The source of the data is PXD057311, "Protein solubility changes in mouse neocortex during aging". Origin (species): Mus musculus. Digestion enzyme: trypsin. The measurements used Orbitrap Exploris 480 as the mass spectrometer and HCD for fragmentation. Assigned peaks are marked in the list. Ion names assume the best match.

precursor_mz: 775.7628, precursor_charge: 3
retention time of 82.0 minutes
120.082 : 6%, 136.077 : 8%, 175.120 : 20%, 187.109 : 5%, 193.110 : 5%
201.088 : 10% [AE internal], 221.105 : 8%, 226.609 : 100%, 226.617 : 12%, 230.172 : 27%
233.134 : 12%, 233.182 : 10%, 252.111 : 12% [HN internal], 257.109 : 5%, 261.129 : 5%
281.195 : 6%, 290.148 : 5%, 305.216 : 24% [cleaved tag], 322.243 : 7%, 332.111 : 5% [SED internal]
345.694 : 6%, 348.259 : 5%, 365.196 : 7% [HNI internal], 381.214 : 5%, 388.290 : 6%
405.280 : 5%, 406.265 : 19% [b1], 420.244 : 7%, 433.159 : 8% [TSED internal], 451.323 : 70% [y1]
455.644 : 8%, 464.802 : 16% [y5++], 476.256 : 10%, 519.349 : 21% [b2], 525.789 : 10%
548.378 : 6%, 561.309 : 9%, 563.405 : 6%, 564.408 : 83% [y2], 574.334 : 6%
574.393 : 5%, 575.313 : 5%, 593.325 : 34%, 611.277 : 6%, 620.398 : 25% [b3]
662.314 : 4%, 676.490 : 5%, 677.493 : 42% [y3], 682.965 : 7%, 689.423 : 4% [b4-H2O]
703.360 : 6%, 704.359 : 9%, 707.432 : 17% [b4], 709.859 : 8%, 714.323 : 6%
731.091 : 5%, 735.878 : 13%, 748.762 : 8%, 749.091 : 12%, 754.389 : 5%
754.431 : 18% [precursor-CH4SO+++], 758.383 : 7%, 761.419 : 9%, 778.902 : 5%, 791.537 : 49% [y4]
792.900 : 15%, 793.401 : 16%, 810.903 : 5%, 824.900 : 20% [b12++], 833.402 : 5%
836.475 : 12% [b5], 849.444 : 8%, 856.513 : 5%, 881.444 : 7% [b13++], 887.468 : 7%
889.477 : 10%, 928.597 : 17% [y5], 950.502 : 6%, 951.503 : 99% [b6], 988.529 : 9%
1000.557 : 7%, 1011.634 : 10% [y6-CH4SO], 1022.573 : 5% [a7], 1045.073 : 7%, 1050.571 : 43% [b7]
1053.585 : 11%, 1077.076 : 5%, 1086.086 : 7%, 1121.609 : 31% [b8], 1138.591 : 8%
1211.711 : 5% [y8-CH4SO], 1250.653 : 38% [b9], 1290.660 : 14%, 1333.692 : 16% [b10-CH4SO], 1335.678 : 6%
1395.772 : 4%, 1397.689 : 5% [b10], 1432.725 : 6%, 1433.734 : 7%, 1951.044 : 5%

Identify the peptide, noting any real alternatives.
[TMTpro]-TITSEDVAEM[Oxidation]HNILK[TMTpro] 0.99

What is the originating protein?
Phosphatidylinositol 5-phosphate 4-kinase type-2 alpha (Pip4k2a, O70172), residues 146 to 160.

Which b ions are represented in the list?
b1, b2, b3, b4, b5, b6, b7, b8, b9, b10, b12 and b13.

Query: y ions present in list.
y1, y2, y3, y4 and y5.